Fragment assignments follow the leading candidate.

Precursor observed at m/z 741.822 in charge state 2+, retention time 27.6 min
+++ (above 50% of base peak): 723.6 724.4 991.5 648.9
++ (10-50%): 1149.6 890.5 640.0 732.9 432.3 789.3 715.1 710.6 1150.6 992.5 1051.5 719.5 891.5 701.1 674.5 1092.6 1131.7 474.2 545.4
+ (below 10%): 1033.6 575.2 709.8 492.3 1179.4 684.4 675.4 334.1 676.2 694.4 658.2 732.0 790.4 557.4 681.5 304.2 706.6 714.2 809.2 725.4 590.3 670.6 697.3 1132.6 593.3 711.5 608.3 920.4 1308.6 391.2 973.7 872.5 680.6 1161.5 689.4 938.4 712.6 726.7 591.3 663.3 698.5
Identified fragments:
| m/z | ion |
|---|---|
| 304.2 | y2 |
| 334.1 | b3 |
| 391.2 | b4 |
| 432.3 | y3 |
| 474.2 | b5-H2O |
| 492.3 | b5 |
| 545.4 | y4 |
| 575.2 | b6-H2O or y10^2 |
| 593.3 | b6 |
| 640.0 | y11-H2O^2 |
| 648.9 | y11^2 |
| 674.5 | y5 |
| 684.4 | y12^2 |
| 694.4 | b7 |
| 732.9 | p-H2O^2 |
| 789.3 | y6 |
| 790.4 | y6 isotope |
| 872.5 | y7-H2O |
| 890.5 | y7 |
| 891.5 | y7 isotope |
| 920.4 | b9-H2O |
| 938.4 | b9 |
| 991.5 | y8 |
| 992.5 | y8 isotope |
| 1051.5 | b10 |
| 1092.6 | y9 |
| 1131.7 | y10-H2O |
| 1149.6 | y10 |
| 1150.6 | y10 isotope |
| 1161.5 | b11-H2O |
| 1179.4 | b11 |
| 1308.6 | b12 |
Candidates:
1. DAM[+15.9949]GTTTDELQER, probability 0.99
Modifications: oxidation on M3 | Monoisotopic mass: 1481.6304 Da | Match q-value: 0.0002 | Protein match: GntP family permease (JK351_08445, A0A8T5BZY6) | Species: Haloferax volcanii | Order taken from the database: none

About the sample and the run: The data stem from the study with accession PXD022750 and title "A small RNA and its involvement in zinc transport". Organism of origin: Haloferax volcanii. The study characterises the small RNA s479 of the halophilic archaeon Haloferax volcanii by comparing a s479 deletion strain with the wild type. Triplicate cultures of each strain were split into cytosolic and membrane fractions, and each fraction was analysed by label-free GeLC-MS/MS to find proteins under s479 control. The sample: strain: H66; genotype: wild type; material: cells; extract: cytosolic fraction; medium: Hv-Ca medium with uracil; time: exponential phase (OD650 0.6-0.74). Digestion of the proteins employed trypsin. Tandem mass spectra were obtained on LTQ Orbitrap Velos by means of CID fragmentation. Fragment masses are of low resolution, good to about 0.5 m/z.